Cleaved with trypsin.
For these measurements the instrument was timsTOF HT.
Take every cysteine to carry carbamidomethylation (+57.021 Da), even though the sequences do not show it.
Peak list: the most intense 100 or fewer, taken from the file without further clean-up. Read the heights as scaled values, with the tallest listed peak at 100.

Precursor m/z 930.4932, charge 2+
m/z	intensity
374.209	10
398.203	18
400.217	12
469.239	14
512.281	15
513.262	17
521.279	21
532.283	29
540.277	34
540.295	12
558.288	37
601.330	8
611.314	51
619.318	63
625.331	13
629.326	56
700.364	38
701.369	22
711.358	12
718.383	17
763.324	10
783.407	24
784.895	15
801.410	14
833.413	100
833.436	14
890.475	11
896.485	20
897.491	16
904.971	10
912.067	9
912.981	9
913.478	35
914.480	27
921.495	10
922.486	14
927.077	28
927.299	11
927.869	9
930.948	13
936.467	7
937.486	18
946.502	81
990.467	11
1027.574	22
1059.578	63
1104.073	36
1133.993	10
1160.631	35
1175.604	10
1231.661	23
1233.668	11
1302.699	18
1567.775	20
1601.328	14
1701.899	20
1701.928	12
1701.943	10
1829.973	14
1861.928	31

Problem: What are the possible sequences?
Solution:
  ASLGASAAATLLDVSSAAQR	0.99

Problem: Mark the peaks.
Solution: 833.413 y8; 946.502 y9; 619.318 y6; 1059.578 y10; 629.326 b8; 611.314 b8-H2O; 700.364 b9; 558.288 b7; 1160.631 y11; 540.277 b7-H2O; 532.283 y5; 783.407 b10-H2O; 1231.661 y12; 1027.574 b12; 701.369 b9+i; 521.279 y10-H2O^2; 1701.899 y18; 896.485 b11-H2O; 1302.699 y13; 718.383 y7; 897.491 b11-H2O+i; 469.239 b6-H2O; 801.410 b10; 400.217 b5; 374.209 y3; 921.495 precursor-H2O^2; 601.330 a8

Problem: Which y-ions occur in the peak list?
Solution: y3, y5, y6, y7, y8, y9, y10, y11, y12, y13 and y18.

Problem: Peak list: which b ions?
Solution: b5, b7, b8, b9, b10 and b12.